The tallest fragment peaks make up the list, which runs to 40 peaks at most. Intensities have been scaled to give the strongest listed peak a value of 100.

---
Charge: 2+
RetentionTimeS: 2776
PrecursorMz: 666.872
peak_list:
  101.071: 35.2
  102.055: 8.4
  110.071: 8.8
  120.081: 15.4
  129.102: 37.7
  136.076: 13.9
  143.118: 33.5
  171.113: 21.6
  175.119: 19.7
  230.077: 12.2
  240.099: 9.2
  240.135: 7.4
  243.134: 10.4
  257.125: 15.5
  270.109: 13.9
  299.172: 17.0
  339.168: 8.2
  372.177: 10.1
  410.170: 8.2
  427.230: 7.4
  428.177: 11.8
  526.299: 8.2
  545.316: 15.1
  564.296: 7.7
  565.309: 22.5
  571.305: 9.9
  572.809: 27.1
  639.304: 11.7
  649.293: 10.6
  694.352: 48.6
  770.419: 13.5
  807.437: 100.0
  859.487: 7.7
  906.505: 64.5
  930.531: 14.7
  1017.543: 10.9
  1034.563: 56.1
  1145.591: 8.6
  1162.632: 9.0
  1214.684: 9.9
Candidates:
1. GLQQVIENYLR	0.90
PTMs: none
Calculated mass: 1331.7197 Da
Bonds covered: 7 of 10
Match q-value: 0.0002
Source protein: Transcriptional regulator, BadM/Rrf2 family (Amuc_2012, B2UP51)
Taxon: Akkermansia muciniphila
Observed mass: 1331.729 Da
Order not shown by the fragments: G1-L2, N8-L10
Fragment assignments: 175.119 y1, 565.309 y4, 694.352 y5, 807.437 y6, 906.505 y7, 1034.563 y8, 1162.632 y9, 171.113 b2, 299.172 b3, 427.230 b4, 526.299 b5, 339.168 y5-NH3++, 1017.543 y8-NH3, 1145.591 y9-NH3, 572.809 y9-H2O++, 143.118 a2, 243.134 IE internal, 257.125 QQ internal, 101.071 immonium Q, 102.055 immonium E, 136.076 immonium Y

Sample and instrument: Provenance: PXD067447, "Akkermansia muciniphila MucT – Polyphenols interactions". Sample: Akkermansia muciniphila ATCC BAA-835. Conditions of this sample: strain: MucT (ATCC BAA-835); material: cells; medium: basal medium; treatment: vehicle control; time: 12 h. enzyme=trypsin. Recorded with HCD fragmentation (instrument: Orbitrap Exploris 480).